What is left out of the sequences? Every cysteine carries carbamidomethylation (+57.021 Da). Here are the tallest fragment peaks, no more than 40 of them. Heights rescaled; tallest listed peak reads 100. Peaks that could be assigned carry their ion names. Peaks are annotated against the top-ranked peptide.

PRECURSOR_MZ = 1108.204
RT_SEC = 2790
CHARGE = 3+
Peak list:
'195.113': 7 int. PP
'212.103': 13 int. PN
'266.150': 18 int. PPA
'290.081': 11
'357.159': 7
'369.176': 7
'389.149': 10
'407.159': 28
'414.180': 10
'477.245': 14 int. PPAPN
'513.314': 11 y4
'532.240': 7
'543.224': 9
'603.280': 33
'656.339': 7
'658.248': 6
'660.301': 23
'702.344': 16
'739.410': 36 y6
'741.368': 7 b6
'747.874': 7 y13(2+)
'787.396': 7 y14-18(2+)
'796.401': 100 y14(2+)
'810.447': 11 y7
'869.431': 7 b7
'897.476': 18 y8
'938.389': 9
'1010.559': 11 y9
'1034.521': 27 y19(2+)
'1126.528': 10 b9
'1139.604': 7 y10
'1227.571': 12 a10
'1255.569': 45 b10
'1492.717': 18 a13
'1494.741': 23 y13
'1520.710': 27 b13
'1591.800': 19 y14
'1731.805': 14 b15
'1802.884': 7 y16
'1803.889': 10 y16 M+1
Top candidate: RTPAWEQQEEPPAPNPPEEELSAPEQRPL [strong]
Theoretical neutral mass: 3321.5902 Da
Explained intensity: 73%
Bond coverage: 13 of 28
Taxon: Homo sapiens
Residues the ladder does not order: R1-E6, Q8-E9, P11-A13, P14-N15, P17-E19, P24-E25, Q26-L29

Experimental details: Sample source (organism): Homo sapiens. Sample conditions: clinical group: histologically normal; time: adult; material: monocytes; extract: basic reversed-phase peptide fractionation; method: basic reversed-phase fractionation, LTQ Orbitrap Elite; fraction: 26. Note that fragmentation was by HCD.